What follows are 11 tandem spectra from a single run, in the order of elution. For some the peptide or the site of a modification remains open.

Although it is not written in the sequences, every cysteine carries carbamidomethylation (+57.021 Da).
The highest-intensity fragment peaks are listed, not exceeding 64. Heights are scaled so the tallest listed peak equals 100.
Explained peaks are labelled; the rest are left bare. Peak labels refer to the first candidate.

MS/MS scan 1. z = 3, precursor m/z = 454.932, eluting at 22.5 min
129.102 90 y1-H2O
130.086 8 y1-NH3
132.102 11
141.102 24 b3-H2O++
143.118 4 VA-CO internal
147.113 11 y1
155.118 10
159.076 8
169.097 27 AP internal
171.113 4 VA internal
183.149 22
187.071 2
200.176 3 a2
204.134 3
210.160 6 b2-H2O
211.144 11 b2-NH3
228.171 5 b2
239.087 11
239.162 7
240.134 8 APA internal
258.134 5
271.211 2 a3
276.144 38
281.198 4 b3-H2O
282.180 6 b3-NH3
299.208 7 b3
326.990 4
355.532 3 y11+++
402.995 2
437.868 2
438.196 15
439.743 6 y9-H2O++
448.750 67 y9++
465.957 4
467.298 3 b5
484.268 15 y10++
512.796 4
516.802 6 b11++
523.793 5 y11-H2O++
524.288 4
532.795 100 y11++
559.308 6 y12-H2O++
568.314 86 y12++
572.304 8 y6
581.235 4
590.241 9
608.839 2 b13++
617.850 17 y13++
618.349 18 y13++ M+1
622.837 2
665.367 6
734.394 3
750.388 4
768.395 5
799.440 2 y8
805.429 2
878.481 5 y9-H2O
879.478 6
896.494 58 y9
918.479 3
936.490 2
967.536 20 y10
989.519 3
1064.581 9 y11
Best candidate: KVAPAPARPSGPSK
Est. probability: 99%
Close rivals: none
Mods: none
Calculated mass: 1361.7779 Da

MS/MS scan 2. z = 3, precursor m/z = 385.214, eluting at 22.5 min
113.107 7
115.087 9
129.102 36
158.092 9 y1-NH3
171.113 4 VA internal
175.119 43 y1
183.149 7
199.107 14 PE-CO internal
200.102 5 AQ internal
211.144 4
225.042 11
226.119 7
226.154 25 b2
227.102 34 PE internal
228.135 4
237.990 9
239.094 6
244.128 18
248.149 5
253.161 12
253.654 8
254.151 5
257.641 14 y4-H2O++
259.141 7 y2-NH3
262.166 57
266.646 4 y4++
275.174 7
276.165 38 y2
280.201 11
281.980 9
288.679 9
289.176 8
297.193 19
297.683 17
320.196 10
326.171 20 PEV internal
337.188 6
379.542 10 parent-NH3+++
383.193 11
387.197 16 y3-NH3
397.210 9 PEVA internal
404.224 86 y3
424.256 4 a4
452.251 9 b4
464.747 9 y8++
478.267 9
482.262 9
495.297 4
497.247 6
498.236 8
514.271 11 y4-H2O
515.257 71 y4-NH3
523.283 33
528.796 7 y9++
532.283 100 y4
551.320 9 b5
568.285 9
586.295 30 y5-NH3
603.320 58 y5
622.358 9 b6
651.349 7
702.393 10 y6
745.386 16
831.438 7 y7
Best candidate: PKPEVAQQTR
Est. probability: 99%
Close rivals: none
Mods: none
Calculated mass: 1152.6251 Da

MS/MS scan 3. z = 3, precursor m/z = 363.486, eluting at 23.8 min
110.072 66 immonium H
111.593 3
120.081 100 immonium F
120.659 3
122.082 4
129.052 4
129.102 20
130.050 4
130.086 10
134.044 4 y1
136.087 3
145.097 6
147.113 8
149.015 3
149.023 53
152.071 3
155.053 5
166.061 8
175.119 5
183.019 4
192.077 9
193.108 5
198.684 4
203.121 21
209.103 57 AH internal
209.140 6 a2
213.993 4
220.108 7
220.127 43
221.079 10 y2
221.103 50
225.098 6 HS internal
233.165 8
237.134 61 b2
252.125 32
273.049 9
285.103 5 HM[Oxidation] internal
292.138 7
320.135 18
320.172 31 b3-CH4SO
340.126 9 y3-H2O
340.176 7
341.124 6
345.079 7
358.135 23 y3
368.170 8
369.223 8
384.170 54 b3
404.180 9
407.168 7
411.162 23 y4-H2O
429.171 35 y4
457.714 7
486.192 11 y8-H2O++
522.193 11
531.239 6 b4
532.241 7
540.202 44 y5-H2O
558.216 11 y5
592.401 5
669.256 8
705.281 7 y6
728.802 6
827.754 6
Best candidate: VHM[Oxidation]FEAHSD
Est. probability: 99%
Close rivals: none
Mods: oxidation on M3
Calculated mass: 1087.4393 Da

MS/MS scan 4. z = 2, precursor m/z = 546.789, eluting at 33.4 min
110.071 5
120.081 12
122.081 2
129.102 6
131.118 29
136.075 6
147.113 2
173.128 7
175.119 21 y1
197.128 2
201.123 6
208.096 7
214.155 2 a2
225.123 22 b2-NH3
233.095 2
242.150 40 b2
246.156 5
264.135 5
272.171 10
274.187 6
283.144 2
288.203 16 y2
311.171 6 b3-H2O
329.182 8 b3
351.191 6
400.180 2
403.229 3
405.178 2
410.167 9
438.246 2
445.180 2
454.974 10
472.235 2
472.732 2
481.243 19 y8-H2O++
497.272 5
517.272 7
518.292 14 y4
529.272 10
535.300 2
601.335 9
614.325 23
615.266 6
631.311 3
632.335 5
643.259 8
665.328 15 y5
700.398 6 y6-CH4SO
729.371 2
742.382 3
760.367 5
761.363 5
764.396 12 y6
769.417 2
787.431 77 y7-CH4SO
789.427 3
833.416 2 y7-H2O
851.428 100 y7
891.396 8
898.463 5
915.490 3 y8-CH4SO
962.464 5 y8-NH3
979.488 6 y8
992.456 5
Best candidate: IQSVM[Oxidation]TEIR
Est. probability: 99%
Close rivals: none
Mods: oxidation on M5
Calculated mass: 1091.5645 Da

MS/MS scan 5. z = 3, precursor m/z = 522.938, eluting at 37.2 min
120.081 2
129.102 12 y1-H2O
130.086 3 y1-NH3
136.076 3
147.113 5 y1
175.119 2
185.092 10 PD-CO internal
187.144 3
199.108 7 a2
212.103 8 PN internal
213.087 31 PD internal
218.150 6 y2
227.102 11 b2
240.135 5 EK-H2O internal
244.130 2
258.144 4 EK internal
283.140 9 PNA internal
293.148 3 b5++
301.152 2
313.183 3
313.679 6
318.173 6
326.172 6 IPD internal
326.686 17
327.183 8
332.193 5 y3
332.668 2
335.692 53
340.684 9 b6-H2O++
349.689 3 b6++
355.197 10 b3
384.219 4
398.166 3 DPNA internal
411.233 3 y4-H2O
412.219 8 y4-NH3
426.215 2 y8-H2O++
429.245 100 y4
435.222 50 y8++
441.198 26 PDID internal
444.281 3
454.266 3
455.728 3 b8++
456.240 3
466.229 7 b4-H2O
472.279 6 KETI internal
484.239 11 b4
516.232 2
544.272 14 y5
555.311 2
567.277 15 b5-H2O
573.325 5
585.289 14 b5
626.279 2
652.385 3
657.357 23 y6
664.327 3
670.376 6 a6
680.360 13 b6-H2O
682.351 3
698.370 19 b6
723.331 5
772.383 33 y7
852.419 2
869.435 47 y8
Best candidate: PEKETIPDIDPNAK
Est. probability: 99%
Close rivals: none
Mods: none
Calculated mass: 1565.7937 Da

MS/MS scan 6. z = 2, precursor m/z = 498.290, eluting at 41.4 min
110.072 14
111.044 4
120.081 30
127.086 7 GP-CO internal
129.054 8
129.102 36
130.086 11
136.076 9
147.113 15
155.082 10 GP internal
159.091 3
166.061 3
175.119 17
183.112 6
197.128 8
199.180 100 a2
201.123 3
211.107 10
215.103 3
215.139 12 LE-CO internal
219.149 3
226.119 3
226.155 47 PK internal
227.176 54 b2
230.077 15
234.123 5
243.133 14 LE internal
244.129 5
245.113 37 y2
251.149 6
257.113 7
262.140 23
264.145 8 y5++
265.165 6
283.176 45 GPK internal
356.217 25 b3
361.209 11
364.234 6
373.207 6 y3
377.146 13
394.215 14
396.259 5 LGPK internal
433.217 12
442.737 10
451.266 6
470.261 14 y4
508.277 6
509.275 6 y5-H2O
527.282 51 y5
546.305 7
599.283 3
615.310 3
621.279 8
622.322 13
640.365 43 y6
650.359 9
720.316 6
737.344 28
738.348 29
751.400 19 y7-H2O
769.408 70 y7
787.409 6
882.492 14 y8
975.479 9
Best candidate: LLELGPKPE
Est. probability: 99%
Close rivals: none
Mods: none
Calculated mass: 994.5699 Da

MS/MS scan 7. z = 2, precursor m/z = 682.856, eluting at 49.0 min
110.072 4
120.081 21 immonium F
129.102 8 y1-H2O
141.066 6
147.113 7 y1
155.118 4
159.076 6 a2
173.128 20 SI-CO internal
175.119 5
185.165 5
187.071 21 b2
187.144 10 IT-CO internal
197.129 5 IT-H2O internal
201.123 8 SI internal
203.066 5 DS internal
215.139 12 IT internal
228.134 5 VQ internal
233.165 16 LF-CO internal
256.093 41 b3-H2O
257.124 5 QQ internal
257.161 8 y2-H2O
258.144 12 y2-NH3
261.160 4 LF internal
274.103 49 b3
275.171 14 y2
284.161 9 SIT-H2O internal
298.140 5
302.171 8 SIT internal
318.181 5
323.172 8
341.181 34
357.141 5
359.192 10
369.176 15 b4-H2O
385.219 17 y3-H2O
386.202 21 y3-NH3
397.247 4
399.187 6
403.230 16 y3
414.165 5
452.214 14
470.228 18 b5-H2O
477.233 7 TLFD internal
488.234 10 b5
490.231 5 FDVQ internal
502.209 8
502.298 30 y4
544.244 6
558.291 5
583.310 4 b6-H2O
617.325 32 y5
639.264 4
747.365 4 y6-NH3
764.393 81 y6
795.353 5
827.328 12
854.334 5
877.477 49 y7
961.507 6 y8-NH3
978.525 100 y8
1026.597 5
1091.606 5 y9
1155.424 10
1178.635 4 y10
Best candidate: ADSITLFDVQQK
Est. probability: 99%
Close rivals: none
Mods: none
Calculated mass: 1363.6983 Da

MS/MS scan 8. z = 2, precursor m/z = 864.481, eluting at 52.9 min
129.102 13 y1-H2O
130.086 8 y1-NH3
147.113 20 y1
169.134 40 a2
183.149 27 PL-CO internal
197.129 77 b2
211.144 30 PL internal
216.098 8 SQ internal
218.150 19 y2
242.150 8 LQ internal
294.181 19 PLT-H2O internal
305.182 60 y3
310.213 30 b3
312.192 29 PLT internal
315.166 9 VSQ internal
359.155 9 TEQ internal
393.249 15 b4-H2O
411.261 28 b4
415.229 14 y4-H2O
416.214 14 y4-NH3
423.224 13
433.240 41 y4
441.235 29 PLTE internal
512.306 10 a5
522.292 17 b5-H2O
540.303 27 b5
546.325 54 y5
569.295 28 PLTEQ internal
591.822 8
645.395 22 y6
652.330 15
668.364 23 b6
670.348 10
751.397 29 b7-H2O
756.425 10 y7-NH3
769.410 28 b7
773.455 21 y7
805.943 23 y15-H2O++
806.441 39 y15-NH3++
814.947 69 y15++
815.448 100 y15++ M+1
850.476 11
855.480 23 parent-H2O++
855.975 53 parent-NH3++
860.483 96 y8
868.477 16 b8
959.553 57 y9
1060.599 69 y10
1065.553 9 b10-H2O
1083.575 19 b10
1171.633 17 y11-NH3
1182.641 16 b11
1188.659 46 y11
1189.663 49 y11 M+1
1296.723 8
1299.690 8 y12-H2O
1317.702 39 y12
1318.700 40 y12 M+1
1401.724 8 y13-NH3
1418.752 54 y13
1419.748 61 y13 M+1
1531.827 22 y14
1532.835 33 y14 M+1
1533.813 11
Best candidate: VPLTEQTVSQVLQSAK
Est. probability: 99%
Close rivals: none
Mods: none
Calculated mass: 1726.9465 Da

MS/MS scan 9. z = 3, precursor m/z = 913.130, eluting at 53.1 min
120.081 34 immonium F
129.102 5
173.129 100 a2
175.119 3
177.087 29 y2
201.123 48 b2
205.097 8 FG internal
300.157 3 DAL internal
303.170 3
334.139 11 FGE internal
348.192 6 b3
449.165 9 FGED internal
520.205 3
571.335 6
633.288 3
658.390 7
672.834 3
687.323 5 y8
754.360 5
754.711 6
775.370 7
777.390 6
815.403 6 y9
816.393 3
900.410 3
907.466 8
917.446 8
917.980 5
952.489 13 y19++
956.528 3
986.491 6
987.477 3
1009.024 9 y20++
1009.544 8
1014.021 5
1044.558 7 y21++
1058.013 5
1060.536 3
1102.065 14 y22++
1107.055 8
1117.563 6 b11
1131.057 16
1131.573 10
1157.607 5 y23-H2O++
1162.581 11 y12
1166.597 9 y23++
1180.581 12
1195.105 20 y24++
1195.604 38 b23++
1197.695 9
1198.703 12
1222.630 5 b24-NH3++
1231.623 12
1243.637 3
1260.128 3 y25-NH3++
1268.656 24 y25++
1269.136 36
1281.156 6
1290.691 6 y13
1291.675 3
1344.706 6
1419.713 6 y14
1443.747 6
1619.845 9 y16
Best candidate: SIFGEDALANVSIEKPIHQGPDAAVTG picked at isotope +1
Est. probability: 90%
Close rivals: none
Mods: none
Calculated mass: 2735.3766 Da

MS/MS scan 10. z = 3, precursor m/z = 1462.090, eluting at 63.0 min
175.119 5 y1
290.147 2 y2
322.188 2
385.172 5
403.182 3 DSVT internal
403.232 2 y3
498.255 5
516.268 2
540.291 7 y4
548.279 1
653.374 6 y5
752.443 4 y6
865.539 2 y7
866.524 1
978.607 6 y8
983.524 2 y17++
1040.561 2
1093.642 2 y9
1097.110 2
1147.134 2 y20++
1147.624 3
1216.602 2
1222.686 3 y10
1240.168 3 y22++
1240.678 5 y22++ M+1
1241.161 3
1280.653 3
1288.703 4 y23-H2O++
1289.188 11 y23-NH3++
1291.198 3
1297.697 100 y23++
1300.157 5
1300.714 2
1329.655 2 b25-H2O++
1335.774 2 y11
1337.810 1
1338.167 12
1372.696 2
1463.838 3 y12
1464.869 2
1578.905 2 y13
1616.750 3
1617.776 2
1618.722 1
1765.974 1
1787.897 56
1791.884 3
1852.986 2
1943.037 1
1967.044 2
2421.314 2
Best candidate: EPNETVDISLDVYVSKDSVTILNSGEDKIEDILVLHLDR picked at isotope +1
Est. probability: 80%
Close rivals: EPNETVDISLDVYVSKDSVTILN[Deamidated]SGEDKIEDILVLHLDR 5%

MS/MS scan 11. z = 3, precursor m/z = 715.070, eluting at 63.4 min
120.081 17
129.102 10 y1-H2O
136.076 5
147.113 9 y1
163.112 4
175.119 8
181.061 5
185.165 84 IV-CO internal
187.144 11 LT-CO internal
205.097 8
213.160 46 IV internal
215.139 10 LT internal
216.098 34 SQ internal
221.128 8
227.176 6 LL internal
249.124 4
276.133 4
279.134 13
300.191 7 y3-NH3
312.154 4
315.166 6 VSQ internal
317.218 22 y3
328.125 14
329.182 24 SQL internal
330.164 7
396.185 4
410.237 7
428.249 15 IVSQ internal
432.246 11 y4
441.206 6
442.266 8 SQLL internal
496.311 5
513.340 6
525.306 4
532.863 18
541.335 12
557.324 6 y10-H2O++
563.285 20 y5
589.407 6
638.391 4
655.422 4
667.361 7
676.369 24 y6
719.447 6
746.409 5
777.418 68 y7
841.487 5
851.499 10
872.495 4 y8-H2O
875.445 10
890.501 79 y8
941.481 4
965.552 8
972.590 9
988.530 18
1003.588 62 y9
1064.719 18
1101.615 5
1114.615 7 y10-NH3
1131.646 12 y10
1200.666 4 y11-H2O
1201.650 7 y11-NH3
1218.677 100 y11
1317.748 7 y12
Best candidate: [Carbamyl]-EVERRIVSQLLTLMDGLK
Est. probability: 99%
Close rivals: none
Mods: carbamylation on the N-terminus
Calculated mass: 2142.1831 Da

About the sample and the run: Species sampled: Homo sapiens. Fragment ions were generated by HCD.